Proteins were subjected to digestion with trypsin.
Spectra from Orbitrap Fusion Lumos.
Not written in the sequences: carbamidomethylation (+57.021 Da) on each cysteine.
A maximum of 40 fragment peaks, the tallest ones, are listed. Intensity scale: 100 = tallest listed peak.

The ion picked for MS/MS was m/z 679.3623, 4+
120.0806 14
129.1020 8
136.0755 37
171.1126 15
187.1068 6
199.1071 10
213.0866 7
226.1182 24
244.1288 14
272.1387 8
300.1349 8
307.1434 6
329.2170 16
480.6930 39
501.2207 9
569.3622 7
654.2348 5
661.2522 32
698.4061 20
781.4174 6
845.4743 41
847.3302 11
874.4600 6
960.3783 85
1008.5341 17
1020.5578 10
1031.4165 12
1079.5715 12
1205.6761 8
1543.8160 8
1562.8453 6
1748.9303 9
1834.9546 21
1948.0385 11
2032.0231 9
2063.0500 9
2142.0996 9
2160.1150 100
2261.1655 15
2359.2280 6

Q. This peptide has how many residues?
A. It contains 25 residues.

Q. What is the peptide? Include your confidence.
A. VSGLPTPDLSWQLDGKPIRPDSAHK (high, 99%)

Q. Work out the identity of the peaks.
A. 129.1020 = y1-H2O, 187.1068 = b2, 226.1182 = b3-H2O, 244.1288 = b3, 781.4174 = y14 2+, 874.4600 = y15 2+, 1020.5578 = y9, 1079.5715 = b20 2+, 1205.6761 = y11, 1543.8160 = y14-H2O, 1834.9546 = y16, 1948.0385 = y17, 2063.0500 = y18, 2142.0996 = y19-H2O, 2160.1150 = y19, 2261.1655 = y20

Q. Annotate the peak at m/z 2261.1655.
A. m/z 2261.1655 is identified as y20, representing the last 20 residues (TPDLSWQLDGKPIRPDSAHK), charge 1+.

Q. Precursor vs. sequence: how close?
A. The mass error is +0.5 ppm, as the calculated m/z is 679.3620.